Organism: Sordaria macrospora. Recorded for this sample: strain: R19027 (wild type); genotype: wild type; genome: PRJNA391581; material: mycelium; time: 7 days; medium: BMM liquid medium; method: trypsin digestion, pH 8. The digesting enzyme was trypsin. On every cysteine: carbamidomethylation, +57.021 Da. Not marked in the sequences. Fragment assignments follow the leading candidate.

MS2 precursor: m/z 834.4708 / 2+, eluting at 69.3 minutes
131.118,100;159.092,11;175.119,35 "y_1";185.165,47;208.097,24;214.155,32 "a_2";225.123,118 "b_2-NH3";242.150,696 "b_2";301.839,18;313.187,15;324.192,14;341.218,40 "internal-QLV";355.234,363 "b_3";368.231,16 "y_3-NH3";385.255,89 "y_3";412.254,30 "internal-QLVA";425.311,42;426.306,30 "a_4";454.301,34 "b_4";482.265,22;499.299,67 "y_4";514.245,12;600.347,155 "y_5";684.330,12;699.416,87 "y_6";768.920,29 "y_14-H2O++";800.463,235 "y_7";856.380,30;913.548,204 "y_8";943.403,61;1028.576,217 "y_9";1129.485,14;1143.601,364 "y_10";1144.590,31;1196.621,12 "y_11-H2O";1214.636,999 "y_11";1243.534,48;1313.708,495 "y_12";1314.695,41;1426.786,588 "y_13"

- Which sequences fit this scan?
  IQLVADDLTVTNPIR
Match confidence: almost certain
Close rivals: -